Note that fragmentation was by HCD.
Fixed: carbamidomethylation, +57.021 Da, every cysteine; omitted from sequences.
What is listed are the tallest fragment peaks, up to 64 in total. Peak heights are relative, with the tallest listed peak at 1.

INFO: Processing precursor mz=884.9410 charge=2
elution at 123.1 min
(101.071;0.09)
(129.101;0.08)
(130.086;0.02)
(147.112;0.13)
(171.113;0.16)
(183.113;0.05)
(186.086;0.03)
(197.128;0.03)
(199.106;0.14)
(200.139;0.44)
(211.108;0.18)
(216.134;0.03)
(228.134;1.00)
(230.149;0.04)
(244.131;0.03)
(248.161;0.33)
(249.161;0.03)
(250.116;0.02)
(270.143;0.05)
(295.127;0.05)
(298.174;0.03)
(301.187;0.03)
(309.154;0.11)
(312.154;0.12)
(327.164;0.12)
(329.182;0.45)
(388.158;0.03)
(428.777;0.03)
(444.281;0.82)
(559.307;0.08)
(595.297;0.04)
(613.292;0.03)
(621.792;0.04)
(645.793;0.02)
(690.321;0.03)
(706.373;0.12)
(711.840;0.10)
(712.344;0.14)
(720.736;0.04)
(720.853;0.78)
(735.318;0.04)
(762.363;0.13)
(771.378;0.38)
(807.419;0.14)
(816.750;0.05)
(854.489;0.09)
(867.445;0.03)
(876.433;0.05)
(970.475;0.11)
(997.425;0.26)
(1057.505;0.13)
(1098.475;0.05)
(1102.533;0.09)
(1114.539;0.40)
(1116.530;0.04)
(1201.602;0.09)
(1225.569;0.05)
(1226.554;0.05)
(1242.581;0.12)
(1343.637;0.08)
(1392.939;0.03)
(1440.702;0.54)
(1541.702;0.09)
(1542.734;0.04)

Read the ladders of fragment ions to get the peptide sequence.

Precursor m/z 884.9410, charge 2+, neutral mass 1767.867 Da.

y ions in order from the C-terminus, measured from water plus a proton (19.018):
y1 147.112: +128.094 = K
y2 248.161: +101.049 = T
y4 444.281: +196.120 = tentatively P + V, order unknown
y5 559.307: +115.026 = D
y6 706.373: +147.066 = F
y7 807.419: +101.046 = T
y8 970.475: +163.056 = Y
y9 1057.505: +87.030 = S
y10 1114.539: +57.034 = G
y11 1242.581: +128.042 = Q
y12 1343.637: +101.056 = T
y13 1440.702: +97.065 = P
Between the last y ion and the whole peptide (MH+): 328.17 = an unread stretch

b series, reading in from the N-terminus, initial value a proton (1.007):
b2 228.134: +227.127 = tentatively A + R, or L/I + N, or Q + V, order unknown
b3 329.182: +101.048 = T

Combined: [227.127 Da]TPTQGSYTFD[196.120 Da]TK. These steps give only the mass of each gap.

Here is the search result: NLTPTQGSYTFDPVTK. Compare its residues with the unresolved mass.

227.127 Da is NL, whose residues add up to 227.127.
196.120 Da is PV, whose residues add up to 196.121.
Its calculated mass is 1767.868 Da, and the precursor gives 1767.867.

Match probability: 99%
Peak labels: 101.07 is immonium Q; 129.10 is y1-18; 130.09 is y1-17; 147.11 is y1; 171.11 is TP-28 internal; 186.09 is QG internal; 197.13 is PV internal; 199.11 is TP internal; 200.14 is a2; 211.11 is b2-17; 228.13 is b2; 230.15 is y2-18; 248.16 is y2; 298.17 is PVT internal; 301.19 is a3; 309.15 is PTQ-18 internal; 312.15 is b3-17; 327.16 is PTQ internal; 329.18 is b3; 444.28 is y4; 559.31 is y5; 613.29 is y11-17^2; 621.79 is y11^2; 706.37 is y6; 711.84 is y13-18^2; 712.34 is y13-17^2; 720.85 is y13^2; 762.36 is y14-18^2; 771.38 is y14^2; 807.42 is y7; 876.43 is prec-17^2; 970.48 is y8; 1057.51 is y9; 1114.54 is y10; 1225.57 is y11-17; 1242.58 is y11; 1343.64 is y12; 1440.70 is y13